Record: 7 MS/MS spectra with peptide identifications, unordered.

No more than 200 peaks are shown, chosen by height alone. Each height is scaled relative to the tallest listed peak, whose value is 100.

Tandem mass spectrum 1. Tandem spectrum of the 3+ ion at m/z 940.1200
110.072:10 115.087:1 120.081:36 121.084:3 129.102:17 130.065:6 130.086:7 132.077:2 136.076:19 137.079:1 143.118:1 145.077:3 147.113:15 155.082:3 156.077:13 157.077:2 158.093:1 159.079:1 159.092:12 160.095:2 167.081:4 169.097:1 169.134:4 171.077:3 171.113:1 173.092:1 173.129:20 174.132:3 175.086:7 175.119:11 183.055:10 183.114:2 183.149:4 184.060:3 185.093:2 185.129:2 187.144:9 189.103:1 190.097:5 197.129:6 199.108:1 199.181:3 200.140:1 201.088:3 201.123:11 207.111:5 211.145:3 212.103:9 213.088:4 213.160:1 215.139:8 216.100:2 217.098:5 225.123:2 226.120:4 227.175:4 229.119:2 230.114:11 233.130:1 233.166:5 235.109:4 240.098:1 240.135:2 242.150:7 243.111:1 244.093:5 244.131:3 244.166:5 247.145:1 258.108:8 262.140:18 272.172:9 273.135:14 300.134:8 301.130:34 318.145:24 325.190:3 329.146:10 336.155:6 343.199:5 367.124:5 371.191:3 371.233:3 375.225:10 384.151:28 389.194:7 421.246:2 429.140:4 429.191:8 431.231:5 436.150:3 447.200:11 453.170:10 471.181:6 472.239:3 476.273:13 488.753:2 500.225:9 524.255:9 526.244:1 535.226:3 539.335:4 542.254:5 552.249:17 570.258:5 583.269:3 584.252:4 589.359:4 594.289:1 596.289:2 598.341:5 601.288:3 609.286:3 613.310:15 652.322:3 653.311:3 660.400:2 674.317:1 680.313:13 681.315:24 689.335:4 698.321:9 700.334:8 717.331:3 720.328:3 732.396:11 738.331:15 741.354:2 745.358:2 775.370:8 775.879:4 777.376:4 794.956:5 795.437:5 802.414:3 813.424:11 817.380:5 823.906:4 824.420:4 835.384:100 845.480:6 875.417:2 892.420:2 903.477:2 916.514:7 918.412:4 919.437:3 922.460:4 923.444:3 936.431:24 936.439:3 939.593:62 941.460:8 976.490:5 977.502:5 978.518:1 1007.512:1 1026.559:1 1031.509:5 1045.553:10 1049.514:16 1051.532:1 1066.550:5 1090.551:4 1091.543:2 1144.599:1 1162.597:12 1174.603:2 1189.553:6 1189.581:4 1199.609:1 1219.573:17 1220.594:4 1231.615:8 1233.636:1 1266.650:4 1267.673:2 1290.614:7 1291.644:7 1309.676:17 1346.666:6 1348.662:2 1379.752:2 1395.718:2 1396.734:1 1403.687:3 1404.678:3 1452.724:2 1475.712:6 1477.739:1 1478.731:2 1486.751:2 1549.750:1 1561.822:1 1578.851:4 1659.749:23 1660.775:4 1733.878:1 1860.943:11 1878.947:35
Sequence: FSTLQEAYPNGDSVFLLTPGPHYGAH
Chance of being right: 0.99
Other possibilities: -
Calculated mass: 2817.3398 Da
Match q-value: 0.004
Fragment annotation: imm. H (110.072), imm. F (120.081), imm. F 13C (121.084), imm. Y (136.076), imm. Y 13C (137.079), y(1)+ (156.077), a(2)+ (207.111), b(2)-H2O+ (217.098), b(2)+ (235.109), b(3)-H2O+ (318.145), internal-QEA (329.146), b(3)+ (336.155), internal-TLQ (343.199), internal-LQE (371.191), internal-PNGD (384.151), internal-PGPH (389.194), b(4)-H2O+ (431.231), y(4)+ (447.200), internal-PNGDS (471.181), internal-TLQE (472.239), internal-PHYGA (526.244), y(5)+ (584.252), y(6)+ (681.315), y(7)+ (738.331), b(7)+ (777.376), y(8)+ (835.384), y(9)-H2O+ (918.412), y(9)+ (936.431), y(10)-H2O+ (1031.509), y(10)+ (1049.514), y(11)-H2O+ (1144.599), y(11)+ (1162.597), y(12)-H2O+ (1291.644), y(12)+ (1309.676), y(14)-H2O+ (1477.739)

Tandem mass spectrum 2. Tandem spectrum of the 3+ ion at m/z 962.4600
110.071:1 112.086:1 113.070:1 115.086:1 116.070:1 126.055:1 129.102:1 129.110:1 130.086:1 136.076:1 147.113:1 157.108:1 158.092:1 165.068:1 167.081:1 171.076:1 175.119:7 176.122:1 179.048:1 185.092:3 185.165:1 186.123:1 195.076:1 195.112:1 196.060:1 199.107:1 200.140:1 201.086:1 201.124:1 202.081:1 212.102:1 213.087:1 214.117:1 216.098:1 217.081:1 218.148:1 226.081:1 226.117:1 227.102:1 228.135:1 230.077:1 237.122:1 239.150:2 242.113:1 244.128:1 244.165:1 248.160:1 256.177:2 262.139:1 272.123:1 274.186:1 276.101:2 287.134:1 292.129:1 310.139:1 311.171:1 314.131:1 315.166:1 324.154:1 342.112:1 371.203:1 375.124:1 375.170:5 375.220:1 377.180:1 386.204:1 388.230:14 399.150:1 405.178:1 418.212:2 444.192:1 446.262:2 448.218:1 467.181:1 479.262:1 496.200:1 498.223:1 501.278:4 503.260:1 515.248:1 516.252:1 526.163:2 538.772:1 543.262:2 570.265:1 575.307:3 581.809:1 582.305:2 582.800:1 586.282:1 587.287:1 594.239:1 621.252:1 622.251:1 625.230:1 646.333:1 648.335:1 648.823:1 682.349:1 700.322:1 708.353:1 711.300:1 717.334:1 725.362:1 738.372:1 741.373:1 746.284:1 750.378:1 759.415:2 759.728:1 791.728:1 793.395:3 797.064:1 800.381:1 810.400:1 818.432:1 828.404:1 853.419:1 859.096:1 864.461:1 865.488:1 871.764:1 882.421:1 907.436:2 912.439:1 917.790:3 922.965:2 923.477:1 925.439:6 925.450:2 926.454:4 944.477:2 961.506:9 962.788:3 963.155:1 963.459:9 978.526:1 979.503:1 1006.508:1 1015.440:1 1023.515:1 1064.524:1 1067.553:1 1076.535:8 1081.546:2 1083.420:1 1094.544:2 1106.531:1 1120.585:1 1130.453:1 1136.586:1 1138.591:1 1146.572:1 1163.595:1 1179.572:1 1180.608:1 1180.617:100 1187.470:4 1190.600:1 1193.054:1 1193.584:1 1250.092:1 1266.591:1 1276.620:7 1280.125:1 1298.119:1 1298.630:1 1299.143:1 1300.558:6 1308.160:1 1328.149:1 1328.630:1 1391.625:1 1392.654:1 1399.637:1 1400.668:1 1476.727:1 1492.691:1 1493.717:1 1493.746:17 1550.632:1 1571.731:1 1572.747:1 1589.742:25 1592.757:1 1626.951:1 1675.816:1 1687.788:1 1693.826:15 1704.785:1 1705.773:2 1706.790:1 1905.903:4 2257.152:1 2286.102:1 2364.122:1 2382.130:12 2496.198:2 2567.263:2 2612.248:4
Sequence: DPPEGDVIRPDAEPTDVRPSHTDNVR with an M+1 precursor
Chance of being right: 0.90
Other possibilities: -
Calculated mass: 2883.3747 Da
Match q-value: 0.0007
Fragment annotation: imm. H (110.071), imm. R-NH3 (112.086), y(1)-H2O+ (157.108), y(1)-NH3+ (158.092), y(1)+ (175.119), y(1)+ 13C (176.122), a(2)+ (185.092), internal-NV-CO (186.123), b(2)-H2O+ (195.076), internal-PP (195.112), internal-PT (199.107), internal-AE (201.086), internal-DN-CO (202.081), b(2)+ (213.087), internal-NV (214.117), internal-TD (217.081), internal-PE (227.102), internal-DN (230.077), y(2)-H2O+ (256.177), internal-GDV (272.123), y(2)+ (274.186), b(3)-H2O+ (292.129), b(3)+ (310.139), internal-PPE (324.154), y(3)-NH3+ (371.203), y(3)+ (388.230), internal-PEGD (399.150), b(5)+ (496.200), y(4)+ (503.260), b(10)++ (538.772), y(10)-H2O++ (581.809), y(10)-NH3++ (582.305), y(13)-H2O++ (738.372), y(8)-H2O+ (907.436), y(8)+ (925.450), y(8)+ 13C (926.454), y(9)-NH3+ (1064.524), b(10)+ (1076.535), y(9)+ (1081.546), y(10)-NH3+ (1163.595), y(10)+ (1180.617), y(24)-NH3++ (1328.149), y(13)-NH3+ (1476.727), y(13)+ (1493.746), b(15)-H2O+ (1571.731), b(15)-H2O+ 13C (1572.747), b(15)+ (1589.742), y(15)-H2O+ (1675.816), y(15)+ (1693.826), b(16)+ (1704.785), y(17)+ (1905.903), b(22)-H2O+ (2364.122), b(22)+ (2382.130)

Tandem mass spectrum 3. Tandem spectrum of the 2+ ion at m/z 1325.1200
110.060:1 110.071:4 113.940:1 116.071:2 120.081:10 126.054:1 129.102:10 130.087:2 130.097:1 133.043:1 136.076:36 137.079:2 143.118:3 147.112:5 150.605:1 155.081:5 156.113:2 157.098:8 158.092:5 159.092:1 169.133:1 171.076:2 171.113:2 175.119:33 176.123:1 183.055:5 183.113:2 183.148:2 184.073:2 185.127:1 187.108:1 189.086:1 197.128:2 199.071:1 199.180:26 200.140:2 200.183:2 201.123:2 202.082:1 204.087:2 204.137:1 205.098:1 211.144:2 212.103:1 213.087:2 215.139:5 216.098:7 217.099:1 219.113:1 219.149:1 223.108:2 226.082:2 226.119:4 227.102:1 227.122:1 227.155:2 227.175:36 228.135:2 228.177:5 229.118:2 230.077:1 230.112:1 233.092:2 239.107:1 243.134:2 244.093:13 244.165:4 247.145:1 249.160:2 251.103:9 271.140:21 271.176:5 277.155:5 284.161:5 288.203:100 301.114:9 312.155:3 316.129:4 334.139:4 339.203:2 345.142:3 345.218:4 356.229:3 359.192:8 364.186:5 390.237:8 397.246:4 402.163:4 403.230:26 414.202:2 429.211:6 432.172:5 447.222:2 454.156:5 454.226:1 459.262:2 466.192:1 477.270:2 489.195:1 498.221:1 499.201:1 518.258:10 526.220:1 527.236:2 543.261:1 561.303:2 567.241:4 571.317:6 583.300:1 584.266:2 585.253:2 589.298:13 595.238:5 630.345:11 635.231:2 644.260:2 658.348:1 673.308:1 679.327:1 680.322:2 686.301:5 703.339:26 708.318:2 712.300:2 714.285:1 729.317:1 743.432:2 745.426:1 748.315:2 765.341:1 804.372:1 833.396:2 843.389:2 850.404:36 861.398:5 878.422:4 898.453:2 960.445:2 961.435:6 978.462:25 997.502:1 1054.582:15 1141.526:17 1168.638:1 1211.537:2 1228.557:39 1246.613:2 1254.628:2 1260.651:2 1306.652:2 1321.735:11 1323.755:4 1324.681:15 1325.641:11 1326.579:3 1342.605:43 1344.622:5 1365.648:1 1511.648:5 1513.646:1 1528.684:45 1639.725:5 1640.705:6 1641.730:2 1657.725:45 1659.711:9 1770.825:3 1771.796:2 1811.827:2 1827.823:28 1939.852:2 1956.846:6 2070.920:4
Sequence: ILYSTNEGIEWNSYQFNADDLR with an M+1 precursor
Chance of being right: 0.99
Other possibilities: -
Calculated mass: 2647.2191 Da
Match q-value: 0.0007
Fragment annotation: imm. F (120.081), imm. Y (136.076), imm. Y 13C (137.079), internal-GI-CO (143.118), y(1)-NH3+ (158.092), imm. W (159.092), internal-ST-H2O (171.076), internal-GI (171.113), y(1)+ (175.119), y(1)+ 13C (176.123), internal-NS-H2O (184.073), internal-ST (189.086), a(2)+ (199.180), a(2)+ 13C (200.183), internal-DL-CO (201.123), internal-NS (202.082), internal-IE-CO (215.139), internal-TN (216.098), internal-TN 13C (217.099), internal-YS-CO (223.108), internal-NE-H2O (226.082), b(2)+ (227.175), b(2)+ 13C (228.177), internal-DL (229.118), internal-YS-H2O (233.092), internal-IE (243.134), internal-NE (244.093), internal-LY-CO (249.160), internal-YS (251.103), y(2)-NH3+ (271.176), internal-LY (277.155), y(2)+ (288.203), internal-NEG (301.114), internal-EW (316.129), internal-TNE (345.142), internal-LYS (364.186), b(3)+ (390.237), internal-TNEG (402.163), y(3)+ (403.230), internal-NEGI (414.202), internal-IEW (429.211), internal-STNE (432.172), b(4)-H2O+ (459.262), internal-YSTN (466.192), b(4)+ (477.270), y(4)+ (518.258), y(5)+ (589.298), y(6)-NH3+ (686.301), y(6)+ (703.339), b(7)-NH3+ (804.372), y(7)+ (850.404), b(8)-NH3+ (861.398), b(8)+ (878.422), y(8)-H2O+ (960.445), y(8)-NH3+ (961.435), y(8)+ (978.462), y(9)+ (1141.526), y(20)++ (1211.537), y(10)+ (1228.557), y(11)+ (1342.605), y(12)-NH3+ (1511.648), y(12)+ (1528.684), y(13)-H2O+ (1639.725), y(13)-NH3+ (1640.705), y(13)+ (1657.725), y(14)+ (1770.825), y(15)+ (1827.823), y(16)-NH3+ (1939.852), y(17)+ (2070.920)

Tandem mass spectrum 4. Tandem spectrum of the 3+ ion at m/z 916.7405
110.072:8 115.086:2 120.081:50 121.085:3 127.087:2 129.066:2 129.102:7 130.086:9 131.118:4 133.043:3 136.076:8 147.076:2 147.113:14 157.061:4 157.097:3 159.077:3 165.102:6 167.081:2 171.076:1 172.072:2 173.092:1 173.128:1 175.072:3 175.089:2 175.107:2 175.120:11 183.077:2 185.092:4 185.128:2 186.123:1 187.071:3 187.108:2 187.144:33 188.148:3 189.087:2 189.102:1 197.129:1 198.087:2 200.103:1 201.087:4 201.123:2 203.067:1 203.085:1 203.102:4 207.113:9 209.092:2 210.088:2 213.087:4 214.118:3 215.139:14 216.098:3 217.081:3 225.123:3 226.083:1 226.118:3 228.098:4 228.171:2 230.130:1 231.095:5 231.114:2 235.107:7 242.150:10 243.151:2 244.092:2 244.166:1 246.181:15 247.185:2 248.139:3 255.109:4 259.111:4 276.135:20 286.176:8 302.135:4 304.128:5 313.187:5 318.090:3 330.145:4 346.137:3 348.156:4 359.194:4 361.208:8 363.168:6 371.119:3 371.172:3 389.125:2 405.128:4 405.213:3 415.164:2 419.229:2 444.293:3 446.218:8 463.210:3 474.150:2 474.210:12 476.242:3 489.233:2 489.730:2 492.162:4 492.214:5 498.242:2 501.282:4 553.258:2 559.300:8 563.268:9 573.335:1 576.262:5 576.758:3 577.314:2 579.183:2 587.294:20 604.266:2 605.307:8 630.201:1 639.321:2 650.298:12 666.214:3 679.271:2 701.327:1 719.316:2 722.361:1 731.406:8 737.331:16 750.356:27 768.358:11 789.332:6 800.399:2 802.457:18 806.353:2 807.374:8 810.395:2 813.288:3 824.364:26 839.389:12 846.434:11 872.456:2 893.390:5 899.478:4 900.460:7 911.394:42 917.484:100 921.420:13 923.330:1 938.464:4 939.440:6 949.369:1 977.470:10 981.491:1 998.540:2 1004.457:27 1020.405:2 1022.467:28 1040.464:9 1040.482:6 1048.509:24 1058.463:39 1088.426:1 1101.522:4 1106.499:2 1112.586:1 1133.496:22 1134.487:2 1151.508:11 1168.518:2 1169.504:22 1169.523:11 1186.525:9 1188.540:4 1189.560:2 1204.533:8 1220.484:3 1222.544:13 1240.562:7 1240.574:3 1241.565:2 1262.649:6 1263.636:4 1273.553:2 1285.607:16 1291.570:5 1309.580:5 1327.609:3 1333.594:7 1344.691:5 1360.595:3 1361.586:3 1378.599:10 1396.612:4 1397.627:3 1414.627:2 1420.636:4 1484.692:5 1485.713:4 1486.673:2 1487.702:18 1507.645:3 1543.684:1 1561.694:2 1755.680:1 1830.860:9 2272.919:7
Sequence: EPQHIYGNTEASSFQFSSSSSDDVK with an M+1 precursor
Chance of being right: 0.99
Other possibilities: -
Calculated mass: 2746.1994 Da
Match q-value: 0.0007
Fragment annotation: imm. H (110.072), imm. F (120.081), imm. F 13C (121.085), y(1)-H2O+ (129.102), y(1)-NH3+ (130.086), imm. Y (136.076), internal-SS-CO (147.076), y(1)+ (147.113), internal-SS-H2O (157.061), internal-AS (159.077), internal-GN (172.072), internal-EA-CO (173.092), internal-SS (175.072), internal-EA-H2O (183.077), internal-NT-H2O (198.087), internal-EA (201.087), internal-SD (203.067), internal-SF-CO (207.113), b(2)-H2O+ (209.092), internal-NT (216.098), internal-PQ (226.118), y(2)-H2O+ (228.171), internal-SF (235.107), y(2)+ (246.181), y(2)+ 13C (247.185), internal-FQ-CO (248.139), internal-FQ (276.135), internal-TEA (302.135), y(3)+ (361.208), internal-SFQ (363.168), internal-SSDD (405.128), b(4)-H2O+ (474.210), y(5)+ (563.268), b(10)-H2O++ (576.262), a(5)+ (577.314), b(5)-H2O+ (587.294), b(5)+ (605.307), internal-PQHIY (639.321), y(6)+ (650.298), y(7)-H2O+ (719.316), y(7)+ (737.331), b(6)-H2O+ (750.356), y(8)-H2O+ (806.353), b(7)-H2O+ (807.374), y(8)+ (824.364), y(9)-H2O+ (893.390), y(9)+ (911.394), b(8)-H2O+ (921.420), b(8)+ (939.440), b(9)-H2O+ (1022.467), y(10)-H2O+ (1040.464), b(9)+ (1040.482), y(10)+ (1058.463), b(10)-H2O+ (1151.508), y(11)-H2O+ (1168.518), y(11)-NH3+ (1169.504), b(10)+ (1169.523), y(11)+ (1186.525), b(11)-H2O+ (1222.544), b(11)+ (1240.562), b(11)+ 13C (1241.565), y(24)++ (1309.580), y(12)+ (1333.594), b(13)-H2O+ (1396.612), b(13)-H2O+ 13C (1397.627), b(13)+ (1414.627), y(13)+ (1420.636), y(14)+ (1507.645), b(14)-H2O+ (1543.684), b(14)+ (1561.694)

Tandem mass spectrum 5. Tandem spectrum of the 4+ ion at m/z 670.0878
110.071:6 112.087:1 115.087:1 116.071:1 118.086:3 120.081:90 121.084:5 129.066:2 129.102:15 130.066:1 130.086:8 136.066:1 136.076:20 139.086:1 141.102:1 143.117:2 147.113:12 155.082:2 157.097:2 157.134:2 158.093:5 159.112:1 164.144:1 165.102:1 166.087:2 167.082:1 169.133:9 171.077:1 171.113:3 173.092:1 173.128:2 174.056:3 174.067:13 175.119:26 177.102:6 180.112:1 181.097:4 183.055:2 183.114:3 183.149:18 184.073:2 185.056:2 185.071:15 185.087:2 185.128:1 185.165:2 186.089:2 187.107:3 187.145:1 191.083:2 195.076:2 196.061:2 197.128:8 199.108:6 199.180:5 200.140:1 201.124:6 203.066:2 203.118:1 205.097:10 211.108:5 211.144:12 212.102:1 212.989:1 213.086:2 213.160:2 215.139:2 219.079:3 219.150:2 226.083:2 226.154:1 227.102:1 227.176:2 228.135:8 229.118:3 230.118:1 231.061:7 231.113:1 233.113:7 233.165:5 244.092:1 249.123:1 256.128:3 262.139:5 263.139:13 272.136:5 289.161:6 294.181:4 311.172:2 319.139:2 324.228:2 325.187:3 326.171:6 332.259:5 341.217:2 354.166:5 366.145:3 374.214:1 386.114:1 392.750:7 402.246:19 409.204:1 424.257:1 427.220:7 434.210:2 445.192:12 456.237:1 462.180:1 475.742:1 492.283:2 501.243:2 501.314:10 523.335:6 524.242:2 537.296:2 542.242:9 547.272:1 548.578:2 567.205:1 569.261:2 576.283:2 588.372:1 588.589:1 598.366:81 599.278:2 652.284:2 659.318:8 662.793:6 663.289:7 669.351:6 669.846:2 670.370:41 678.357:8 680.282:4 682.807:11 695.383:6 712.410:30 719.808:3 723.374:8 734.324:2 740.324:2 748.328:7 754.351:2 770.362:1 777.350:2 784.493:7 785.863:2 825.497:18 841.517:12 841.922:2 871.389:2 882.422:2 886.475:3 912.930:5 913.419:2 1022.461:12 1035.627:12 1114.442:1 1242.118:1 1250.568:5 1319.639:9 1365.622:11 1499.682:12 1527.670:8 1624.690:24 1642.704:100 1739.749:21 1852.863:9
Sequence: FGNPLLVQDVENYDPILNPVLNR plus a calcium ion in place of two protons (+37.947 Da), site not determined
Chance of being right: 0.90
Other possibilities: -
Fragment annotation: imm. R-NH3 (112.087), imm. F (120.081), imm. F 13C (121.084), imm. Y (136.076), y(1)-NH3+ (158.093), internal-PV-CO (169.133), y(1)+ (175.119), a(2)+ (177.102), internal-PL-CO (183.149), internal-LV-CO (185.165), internal-PV (197.128), internal-LL-CO (199.180), internal-VQ-CO (200.140), internal-VE-CO (201.124), b(2)+ (205.097), internal-VE-H2O (211.108), internal-PL (211.144), internal-NP (212.102), internal-DP (213.086), internal-LV (213.160), internal-EN-H2O (226.083), internal-LL (227.176), internal-VQ (228.135), internal-VE (229.118), internal-EN (244.092), y(2)-NH3+ (272.136), y(2)+ (289.161), internal-NPV (311.172), b(3)+ (319.139), internal-PLL (324.228), internal-NPL (325.187), internal-DPI (326.171), internal-LVQ (341.217), y(3)+ (402.246), internal-LNPV (424.257), y(4)+ (501.314), y(5)+ (598.366), y(6)-NH3+ (695.383), y(6)+ (712.410), y(7)+ (825.497), b(9)+ (1022.461), y(9)+ (1035.627), b(11)+ (1250.568), a(13)+ (1499.682), b(13)+ (1527.670), b(14)-H2O+ (1624.690), b(14)+ (1642.704), b(15)+ (1739.749)

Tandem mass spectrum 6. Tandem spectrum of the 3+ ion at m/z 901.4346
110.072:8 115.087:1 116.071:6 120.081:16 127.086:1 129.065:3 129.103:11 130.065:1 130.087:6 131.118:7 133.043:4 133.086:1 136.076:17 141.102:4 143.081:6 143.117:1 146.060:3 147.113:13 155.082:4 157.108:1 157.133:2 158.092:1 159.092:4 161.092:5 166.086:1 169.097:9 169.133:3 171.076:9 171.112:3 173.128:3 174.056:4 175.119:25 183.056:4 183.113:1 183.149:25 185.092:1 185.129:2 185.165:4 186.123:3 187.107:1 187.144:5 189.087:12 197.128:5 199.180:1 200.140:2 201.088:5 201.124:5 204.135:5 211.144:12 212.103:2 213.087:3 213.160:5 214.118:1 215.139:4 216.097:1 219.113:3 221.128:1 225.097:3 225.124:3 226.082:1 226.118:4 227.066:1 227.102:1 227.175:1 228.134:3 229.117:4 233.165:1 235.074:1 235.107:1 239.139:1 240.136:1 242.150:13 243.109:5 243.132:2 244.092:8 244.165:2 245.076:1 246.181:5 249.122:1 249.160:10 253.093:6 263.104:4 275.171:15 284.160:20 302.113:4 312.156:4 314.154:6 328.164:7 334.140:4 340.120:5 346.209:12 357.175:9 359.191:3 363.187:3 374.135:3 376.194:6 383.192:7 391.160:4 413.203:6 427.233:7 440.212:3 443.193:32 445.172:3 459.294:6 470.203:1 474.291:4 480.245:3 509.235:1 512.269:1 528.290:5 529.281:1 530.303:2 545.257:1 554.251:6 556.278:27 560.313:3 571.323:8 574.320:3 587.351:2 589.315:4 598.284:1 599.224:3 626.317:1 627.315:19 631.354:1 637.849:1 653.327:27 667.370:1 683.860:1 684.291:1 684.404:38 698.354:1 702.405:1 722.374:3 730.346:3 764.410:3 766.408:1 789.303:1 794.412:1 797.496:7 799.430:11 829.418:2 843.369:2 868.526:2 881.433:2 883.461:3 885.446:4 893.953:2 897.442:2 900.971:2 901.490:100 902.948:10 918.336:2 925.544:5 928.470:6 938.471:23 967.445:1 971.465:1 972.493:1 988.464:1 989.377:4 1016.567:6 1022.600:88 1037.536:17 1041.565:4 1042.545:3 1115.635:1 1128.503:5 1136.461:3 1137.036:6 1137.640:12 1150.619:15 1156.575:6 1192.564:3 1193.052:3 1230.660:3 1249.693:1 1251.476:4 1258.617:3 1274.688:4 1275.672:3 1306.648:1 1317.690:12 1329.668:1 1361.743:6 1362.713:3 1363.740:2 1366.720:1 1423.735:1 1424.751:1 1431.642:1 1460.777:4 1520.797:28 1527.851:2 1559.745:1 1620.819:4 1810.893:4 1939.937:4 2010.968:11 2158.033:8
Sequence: STLQDFAEW(kyn)C(cam)VSHDPGALPGLLER
Chance of being right: 0.90
Other possibilities: -
Calculated mass: 2701.2806 Da
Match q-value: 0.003
Fragment annotation: imm. H (110.072), imm. F (120.081), imm. C(cam) (133.043), y(1)-H2O+ (157.108), y(1)-NH3+ (158.092), imm. W (159.092), a(2)+ (161.092), b(2)-H2O+ (171.076), y(1)+ (175.119), b(2)+ (189.087), internal-PGA (226.118), internal-GAL (242.150), b(3)-H2O+ (284.160), internal-DFA (334.140), internal-LQD (357.175), internal-QDF (391.160), b(4)-NH3+ (413.203), b(5)+ (545.257), y(11)-H2O++ (560.313), y(5)+ (587.351), y(12)++ (637.849), y(6)+ (684.404), y(7)+ (797.496), y(8)+ (868.526), y(16)-NH3++ (897.442), y(9)+ (925.544), y(10)+ (1022.600), y(20)++ (1137.036), y(21)-NH3++ (1192.564), y(12)+ (1274.688), y(14)+ (1460.777), y(15)+ (1620.819), y(16)+ (1810.893), y(17)+ (1939.937), y(18)+ (2010.968), y(19)+ (2158.033)

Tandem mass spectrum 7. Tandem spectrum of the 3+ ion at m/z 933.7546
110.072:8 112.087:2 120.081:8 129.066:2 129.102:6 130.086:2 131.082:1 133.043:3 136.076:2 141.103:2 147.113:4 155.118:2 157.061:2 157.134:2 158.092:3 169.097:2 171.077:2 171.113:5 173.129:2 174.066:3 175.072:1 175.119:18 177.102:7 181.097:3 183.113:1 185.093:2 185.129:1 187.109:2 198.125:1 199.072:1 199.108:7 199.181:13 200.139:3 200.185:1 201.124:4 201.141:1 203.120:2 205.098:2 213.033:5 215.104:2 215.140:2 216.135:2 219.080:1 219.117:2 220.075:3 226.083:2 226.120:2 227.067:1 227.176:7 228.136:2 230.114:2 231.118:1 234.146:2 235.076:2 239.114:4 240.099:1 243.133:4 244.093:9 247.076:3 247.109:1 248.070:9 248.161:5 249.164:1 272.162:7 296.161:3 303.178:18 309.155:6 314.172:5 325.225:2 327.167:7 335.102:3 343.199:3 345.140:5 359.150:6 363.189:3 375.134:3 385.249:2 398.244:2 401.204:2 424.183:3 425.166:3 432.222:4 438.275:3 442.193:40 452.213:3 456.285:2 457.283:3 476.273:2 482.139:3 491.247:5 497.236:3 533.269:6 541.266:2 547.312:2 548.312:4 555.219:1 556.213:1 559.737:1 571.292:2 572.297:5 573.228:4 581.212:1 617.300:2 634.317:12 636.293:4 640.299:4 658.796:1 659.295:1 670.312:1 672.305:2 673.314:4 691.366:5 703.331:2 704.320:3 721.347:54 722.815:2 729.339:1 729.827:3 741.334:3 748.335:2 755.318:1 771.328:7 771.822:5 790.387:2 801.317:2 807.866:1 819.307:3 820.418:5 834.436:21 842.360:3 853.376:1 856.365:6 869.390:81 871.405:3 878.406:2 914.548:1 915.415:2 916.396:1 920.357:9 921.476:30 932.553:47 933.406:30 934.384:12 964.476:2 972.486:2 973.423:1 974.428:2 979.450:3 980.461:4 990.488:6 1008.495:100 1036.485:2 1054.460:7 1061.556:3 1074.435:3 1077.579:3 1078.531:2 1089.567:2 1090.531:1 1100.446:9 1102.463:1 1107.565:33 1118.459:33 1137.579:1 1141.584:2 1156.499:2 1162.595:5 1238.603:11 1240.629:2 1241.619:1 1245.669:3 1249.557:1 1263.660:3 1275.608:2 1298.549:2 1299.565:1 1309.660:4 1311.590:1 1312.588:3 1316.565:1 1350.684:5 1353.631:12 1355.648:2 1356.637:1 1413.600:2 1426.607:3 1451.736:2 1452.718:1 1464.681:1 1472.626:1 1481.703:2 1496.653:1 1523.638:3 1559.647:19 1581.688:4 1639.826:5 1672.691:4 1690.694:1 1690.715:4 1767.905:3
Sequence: SC(cam)SM(ox)VTHTPTPTQDMVSSISTTEQR with an M+2 precursor
Chance of being right: 0.99
Other possibilities: -
Calculated mass: 2796.2364 Da
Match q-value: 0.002
Fragment annotation: imm. H (110.072), imm. R-NH3 (112.087), imm. C(cam) (133.043), internal-SS-H2O (157.061), y(1)-NH3+ (158.092), internal-VS-H2O (169.097), internal-TP-CO (171.113), internal-VT-CO (173.129), internal-SS (175.072), y(1)+ (175.119), internal-TP-H2O (181.097), internal-VT-H2O (183.113), internal-VS (187.109), internal-TP (199.108), internal-VT (201.124), internal-MV-CO (203.120), internal-DM-CO (219.080), internal-M(ox)V-CO (219.117), a(2)+ (220.075), internal-TQ (230.114), internal-MV (231.118), internal-SM(ox) (235.076), internal-TH (239.114), internal-QD (244.093), internal-DM (247.076), internal-M(ox)V (247.109), b(2)+ (248.070), internal-PTP (296.161), y(2)+ (303.178), internal-PTQ-H2O (309.155), internal-PTQ (327.167), b(3)+ (335.102), internal-TQD (345.140), internal-QDM (375.134), y(3)+ (432.222), internal-PTQD (442.193), b(4)+ (482.139), y(4)+ (533.269), b(10)++ (559.737), b(5)+ (581.212), y(5)+ (634.317), internal-PTPTQD (640.299), internal-PTQDMV (672.305), internal-PTQDMV 13C (673.314), y(6)-H2O+ (703.331), y(6)-NH3+ (704.320), y(6)+ (721.347), b(13)++ (722.815), b(7)-CH4SO+ (755.318), b(14)-H2O++ (771.328), b(7)+ (819.307), y(7)+ (834.436), b(8)-CH4SO+ (856.365), b(8)+ (920.357), y(8)+ (921.476), y(9)-H2O+ (990.488), y(9)+ (1008.495), b(10)-CH4SO+ (1054.460), y(10)-H2O+ (1089.567), y(10)-NH3+ (1090.531), b(10)-H2O+ (1100.446), y(10)+ (1107.565), b(10)+ (1118.459), y(11)+ (1238.603), y(23)++ (1275.608), b(12)-H2O+ (1298.549), b(12)+ (1316.565), y(12)+ (1353.631), b(13)-H2O+ (1426.607), y(13)-NH3+ (1464.681), y(13)+ (1481.703), b(14)+ (1559.647), b(15)-H2O+ (1672.691), b(15)+ (1690.694)

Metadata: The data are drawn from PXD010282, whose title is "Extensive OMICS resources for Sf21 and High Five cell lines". Organisms in this study: Spodoptera frugiperda and Trichoplusia ni. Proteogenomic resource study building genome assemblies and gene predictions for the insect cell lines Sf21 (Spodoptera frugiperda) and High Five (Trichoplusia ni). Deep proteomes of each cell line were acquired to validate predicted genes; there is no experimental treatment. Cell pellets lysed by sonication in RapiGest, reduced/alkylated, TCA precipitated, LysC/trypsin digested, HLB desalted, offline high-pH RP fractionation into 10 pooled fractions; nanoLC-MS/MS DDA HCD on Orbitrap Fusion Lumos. Digestion protease: trypsin. The software merged each recognised isotope cluster into one peak at charge 1.